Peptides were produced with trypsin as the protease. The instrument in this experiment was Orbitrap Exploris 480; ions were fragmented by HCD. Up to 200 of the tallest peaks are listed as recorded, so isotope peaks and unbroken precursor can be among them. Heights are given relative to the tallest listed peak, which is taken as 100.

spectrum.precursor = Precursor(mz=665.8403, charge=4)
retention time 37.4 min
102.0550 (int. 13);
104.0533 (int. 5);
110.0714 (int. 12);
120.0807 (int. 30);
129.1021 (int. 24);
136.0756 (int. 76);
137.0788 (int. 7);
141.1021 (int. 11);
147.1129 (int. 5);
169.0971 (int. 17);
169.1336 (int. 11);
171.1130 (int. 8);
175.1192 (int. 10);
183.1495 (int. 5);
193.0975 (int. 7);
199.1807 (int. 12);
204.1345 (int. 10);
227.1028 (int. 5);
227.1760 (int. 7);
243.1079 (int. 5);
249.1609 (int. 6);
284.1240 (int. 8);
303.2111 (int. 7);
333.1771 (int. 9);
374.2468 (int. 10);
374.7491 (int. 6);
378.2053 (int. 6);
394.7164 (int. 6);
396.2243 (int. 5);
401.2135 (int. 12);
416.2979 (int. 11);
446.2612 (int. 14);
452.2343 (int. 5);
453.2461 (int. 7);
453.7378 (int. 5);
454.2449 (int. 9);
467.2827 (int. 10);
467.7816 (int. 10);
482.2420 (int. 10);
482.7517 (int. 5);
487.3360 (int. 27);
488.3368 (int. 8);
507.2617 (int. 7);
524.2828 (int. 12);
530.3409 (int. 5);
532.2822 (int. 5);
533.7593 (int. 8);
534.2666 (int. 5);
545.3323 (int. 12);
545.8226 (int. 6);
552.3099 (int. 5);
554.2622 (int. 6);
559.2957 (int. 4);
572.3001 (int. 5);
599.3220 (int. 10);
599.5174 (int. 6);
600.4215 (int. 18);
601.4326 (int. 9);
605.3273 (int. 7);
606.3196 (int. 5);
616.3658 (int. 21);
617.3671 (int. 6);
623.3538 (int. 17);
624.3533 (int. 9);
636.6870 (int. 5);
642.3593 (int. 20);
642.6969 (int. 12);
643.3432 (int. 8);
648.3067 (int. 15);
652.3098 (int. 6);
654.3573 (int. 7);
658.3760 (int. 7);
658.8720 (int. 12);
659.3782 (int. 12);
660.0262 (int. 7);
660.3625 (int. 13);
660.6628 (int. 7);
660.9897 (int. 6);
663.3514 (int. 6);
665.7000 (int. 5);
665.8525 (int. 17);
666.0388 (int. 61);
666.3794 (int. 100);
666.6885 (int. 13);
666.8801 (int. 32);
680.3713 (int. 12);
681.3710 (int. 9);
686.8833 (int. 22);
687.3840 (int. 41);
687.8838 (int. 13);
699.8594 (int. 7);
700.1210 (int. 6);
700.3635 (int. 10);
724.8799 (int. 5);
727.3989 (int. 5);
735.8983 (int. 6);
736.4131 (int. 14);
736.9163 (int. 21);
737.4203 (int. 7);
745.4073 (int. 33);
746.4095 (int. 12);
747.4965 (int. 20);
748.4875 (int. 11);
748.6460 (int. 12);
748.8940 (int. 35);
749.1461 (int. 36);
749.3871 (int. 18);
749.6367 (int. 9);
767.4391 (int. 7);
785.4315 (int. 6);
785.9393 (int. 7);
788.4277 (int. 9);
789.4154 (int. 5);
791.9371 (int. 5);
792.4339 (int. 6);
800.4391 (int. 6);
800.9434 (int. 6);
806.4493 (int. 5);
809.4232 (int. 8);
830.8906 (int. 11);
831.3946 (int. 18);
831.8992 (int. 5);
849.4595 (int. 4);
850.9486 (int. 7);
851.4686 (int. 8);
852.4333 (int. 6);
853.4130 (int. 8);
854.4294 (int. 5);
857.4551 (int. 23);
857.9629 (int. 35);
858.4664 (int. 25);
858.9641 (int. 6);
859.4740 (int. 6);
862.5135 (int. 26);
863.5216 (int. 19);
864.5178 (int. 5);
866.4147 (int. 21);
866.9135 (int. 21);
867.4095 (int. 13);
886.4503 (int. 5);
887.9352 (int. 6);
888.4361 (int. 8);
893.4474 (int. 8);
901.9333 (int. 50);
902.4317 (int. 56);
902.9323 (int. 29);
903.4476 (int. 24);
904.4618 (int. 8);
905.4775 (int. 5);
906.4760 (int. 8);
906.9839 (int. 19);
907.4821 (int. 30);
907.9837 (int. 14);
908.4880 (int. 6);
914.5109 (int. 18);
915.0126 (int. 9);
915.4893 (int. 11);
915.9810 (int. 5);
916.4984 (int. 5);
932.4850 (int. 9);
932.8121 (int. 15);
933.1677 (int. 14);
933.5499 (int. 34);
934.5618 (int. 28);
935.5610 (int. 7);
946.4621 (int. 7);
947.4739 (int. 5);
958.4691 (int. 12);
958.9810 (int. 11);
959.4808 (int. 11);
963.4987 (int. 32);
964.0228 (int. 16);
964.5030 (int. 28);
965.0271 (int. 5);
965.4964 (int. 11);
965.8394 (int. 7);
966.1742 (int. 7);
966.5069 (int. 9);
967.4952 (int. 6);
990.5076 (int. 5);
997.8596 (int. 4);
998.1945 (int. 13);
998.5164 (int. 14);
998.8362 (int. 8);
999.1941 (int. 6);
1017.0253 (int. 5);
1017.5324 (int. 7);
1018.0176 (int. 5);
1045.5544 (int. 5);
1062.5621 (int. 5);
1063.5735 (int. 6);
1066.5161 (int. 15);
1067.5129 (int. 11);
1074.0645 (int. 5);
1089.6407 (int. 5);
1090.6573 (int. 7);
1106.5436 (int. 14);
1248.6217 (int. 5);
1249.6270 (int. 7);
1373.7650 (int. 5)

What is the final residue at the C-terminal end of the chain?
Lysine (K)

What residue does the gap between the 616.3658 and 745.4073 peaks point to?
The separation is 129.0415, consistent with glutamate (E) at residue mass 129.0426.

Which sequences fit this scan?
KKAEGEGMEMVGRGEAAAIEAVLEGK (99%)

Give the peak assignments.
m/z 147.1129: y1
m/z 204.1345: y2
m/z 333.1771: y3
m/z 446.2612: y4
m/z 545.3323: y5
m/z 616.3658: y6
m/z 745.4073: y7
m/z 735.8983: y15(2+)
m/z 785.4315: y16(2+)
m/z 850.9486: y17(2+)
m/z 915.4893: y18(2+)
m/z 129.1021: b2(2+)
m/z 643.3432: b6
m/z 700.3635: b7
m/z 831.3946: b8
m/z 830.8906: b16(2+)
m/z 554.2622: b16(3+)
m/z 866.4147: b17(2+)
m/z 901.9333: b18(2+)
m/z 958.4691: b19(2+)
m/z 727.3989: y7-H2O
m/z 906.4760: y18-H2O(2+)
m/z 1248.6217: b25-H2O(2+)
m/z 102.0550: immonium E
m/z 104.0533: immonium M
m/z 617.3671: y6 13C
m/z 746.4095: y7 13C
m/z 785.9393: y16(2+) 13C
m/z 866.9135: b17(2+) 13C
m/z 867.4095: b17(2+) 13C2
m/z 902.4317: b18(2+) 13C
m/z 902.9323: b18(2+) 13C2
Further peaks fit a co-eluting peptide: APLNQVGPEGVADFLAIRK (3+), giving b2 169.0971, b4 396.2243, y3 416.2979, y4 487.3360, b5 524.2828, y5 600.4215, b6 623.3538, b7 680.3713, y7 862.5135, y8 933.5499, b11 1062.5621, y10 1089.6407